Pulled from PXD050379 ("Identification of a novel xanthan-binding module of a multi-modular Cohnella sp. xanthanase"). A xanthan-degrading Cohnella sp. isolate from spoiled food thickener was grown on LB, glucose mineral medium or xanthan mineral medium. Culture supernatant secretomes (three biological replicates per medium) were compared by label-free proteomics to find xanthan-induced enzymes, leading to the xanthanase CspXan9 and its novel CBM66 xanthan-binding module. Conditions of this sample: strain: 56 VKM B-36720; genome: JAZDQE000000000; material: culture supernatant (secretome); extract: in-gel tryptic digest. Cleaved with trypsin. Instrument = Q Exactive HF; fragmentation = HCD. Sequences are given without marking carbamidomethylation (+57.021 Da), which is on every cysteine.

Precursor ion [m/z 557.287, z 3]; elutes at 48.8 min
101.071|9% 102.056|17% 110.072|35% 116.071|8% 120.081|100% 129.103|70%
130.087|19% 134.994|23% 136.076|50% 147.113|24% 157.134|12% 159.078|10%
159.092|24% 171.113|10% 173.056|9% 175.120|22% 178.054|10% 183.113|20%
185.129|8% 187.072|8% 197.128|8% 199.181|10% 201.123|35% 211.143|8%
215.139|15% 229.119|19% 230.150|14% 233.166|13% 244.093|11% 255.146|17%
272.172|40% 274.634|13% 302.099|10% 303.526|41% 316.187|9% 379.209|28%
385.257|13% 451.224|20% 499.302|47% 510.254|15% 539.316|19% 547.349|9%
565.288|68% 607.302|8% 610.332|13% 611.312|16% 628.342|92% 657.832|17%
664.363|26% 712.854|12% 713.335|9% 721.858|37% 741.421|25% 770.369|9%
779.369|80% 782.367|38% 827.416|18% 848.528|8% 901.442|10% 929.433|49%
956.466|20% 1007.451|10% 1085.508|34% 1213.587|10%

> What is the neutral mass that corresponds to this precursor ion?
By the relation M = (m/z − 1.00728) × 3, M is 1668.839 Da.

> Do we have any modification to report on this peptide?
The answer is no.

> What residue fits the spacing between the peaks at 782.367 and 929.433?
The observed gap, 147.066, agrees with the residue mass of phenylalanine (F), 147.068.

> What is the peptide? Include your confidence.
1. GMAHITGGGFIENIPR: secure, 99%

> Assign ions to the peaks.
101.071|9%[unassigned] 102.056|17%[imm. E] 110.072|35%[imm. H] 116.071|8%[unassigned] 120.081|100%[imm. F] 129.103|70%[unassigned]
130.087|19%[unassigned] 134.994|23%[unassigned] 136.076|50%[unassigned] 147.113|24%[unassigned] 157.134|12%[unassigned] 159.078|10%[unassigned]
159.092|24%[unassigned] 171.113|10%[unassigned] 173.056|9%[unassigned] 175.120|22%[y1] 178.054|10%[unassigned] 183.113|20%[unassigned]
185.129|8%[unassigned] 187.072|8%[unassigned] 197.128|8%[unassigned] 199.181|10%[unassigned] 201.123|35%[unassigned] 211.143|8%[unassigned]
215.139|15%[unassigned] 229.119|19%[unassigned] 230.150|14%[unassigned] 233.166|13%[unassigned] 244.093|11%[unassigned] 255.146|17%[y2-17]
272.172|40%[y2] 274.634|13%[unassigned] 302.099|10%[unassigned] 303.526|41%[unassigned] 316.187|9%[unassigned] 379.209|28%[unassigned]
385.257|13%[y3] 451.224|20%[unassigned] 499.302|47%[y4] 510.254|15%[b5] 539.316|19%[unassigned] 547.349|9%[unassigned]
565.288|68%[unassigned] 607.302|8%[unassigned] 610.332|13%[y5-18] 611.312|16%[y5-17] 628.342|92%[y5] 657.832|17%[unassigned]
664.363|26%[unassigned] 712.854|12%[unassigned] 713.335|9%[unassigned] 721.858|37%[unassigned] 741.421|25%[y6] 770.369|9%[unassigned]
779.369|80%[unassigned] 782.367|38%[b9] 827.416|18%[unassigned] 848.528|8%[unassigned] 901.442|10%[a10] 929.433|49%[b10]
956.466|20%[unassigned] 1007.451|10%[unassigned] 1085.508|34%[unassigned] 1213.587|10%[unassigned]

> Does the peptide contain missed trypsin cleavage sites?
Zero missed sites.

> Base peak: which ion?
The ion imm. F accounts for m/z 120.081: the immonium ion of phenylalanine.

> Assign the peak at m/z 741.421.
m/z 741.421 = y6; the last 6 residues (IENIPR), charge 1+.